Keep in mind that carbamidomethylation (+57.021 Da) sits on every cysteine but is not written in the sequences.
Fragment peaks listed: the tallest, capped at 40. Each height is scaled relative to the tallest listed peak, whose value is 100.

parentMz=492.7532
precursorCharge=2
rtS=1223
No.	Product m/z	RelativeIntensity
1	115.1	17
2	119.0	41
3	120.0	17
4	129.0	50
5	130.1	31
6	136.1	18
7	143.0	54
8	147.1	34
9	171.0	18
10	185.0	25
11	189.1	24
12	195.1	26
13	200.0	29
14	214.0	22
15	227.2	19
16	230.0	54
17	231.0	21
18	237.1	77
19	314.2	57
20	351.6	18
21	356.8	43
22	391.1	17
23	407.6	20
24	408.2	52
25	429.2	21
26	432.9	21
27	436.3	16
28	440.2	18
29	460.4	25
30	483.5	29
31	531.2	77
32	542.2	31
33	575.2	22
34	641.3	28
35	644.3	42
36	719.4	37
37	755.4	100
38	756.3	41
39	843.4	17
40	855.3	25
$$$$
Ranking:
1. TQNVIDER(+10) - very strong
Mods: a heavy SILAC label on R8 | Mass error: +0.7 ppm | Intensity explained: 29% | Bond coverage: 6 of 7 | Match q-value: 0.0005 | Organism: Saccharomyces cerevisiae
Labelled peaks:
- 185.0: y1
- 230.0: b2
- 314.2: y2
- 429.2: y3
- 483.5: parent-H2O 2+
- 542.2: y4
- 641.3: y5
- 755.4: y6
- 756.3: y6 M+1

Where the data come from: The sample derives from Saccharomyces cerevisiae. The peptides come from proteins digested with trypsin. Note that the data were acquired on Orbitrap Fusion with HCD fragmentation. Low-resolution MS/MS; allow 0.5 m/z on fragment masses.